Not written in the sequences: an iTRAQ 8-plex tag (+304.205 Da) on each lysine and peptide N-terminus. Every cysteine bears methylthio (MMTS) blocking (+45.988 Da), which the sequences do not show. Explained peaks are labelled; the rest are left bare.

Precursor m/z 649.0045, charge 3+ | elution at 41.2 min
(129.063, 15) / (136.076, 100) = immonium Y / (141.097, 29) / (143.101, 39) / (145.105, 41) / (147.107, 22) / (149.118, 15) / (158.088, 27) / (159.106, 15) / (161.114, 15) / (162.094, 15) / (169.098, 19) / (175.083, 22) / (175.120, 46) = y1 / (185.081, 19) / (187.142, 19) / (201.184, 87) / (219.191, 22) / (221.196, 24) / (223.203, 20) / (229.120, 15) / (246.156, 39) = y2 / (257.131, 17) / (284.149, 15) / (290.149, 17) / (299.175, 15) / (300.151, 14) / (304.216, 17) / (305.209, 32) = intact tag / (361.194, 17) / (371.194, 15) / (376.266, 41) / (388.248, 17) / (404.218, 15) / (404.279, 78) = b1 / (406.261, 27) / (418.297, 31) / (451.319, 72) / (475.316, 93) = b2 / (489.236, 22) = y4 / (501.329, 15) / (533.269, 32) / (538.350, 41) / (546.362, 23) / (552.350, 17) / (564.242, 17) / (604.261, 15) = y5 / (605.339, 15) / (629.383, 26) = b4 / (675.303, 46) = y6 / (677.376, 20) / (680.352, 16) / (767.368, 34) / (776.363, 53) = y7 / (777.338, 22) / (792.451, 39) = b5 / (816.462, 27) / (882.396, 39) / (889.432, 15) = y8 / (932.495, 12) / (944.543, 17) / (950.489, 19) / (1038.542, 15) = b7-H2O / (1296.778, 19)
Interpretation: VAPGYYTLTADQDAR
Conf.: 99%
Modified residues: only the fixed ones | Monoisotopic mass: 1943.9896 Da | Precursor error: +1.1 ppm | Matched intensity: 34% | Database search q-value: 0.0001 | Protein: Integrin beta-4 (ITGB4, P16144) | Position in protein: 916-930 | Precursor neutral mass: 1943.992 Da

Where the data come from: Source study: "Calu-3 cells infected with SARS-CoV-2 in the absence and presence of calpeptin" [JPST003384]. The sample was prepared from Homo sapiens. The sample: strain: Calu-3; material: cells. Proteins were proteolysed with trypsin. Acquisition instrument: TripleTOF 5600.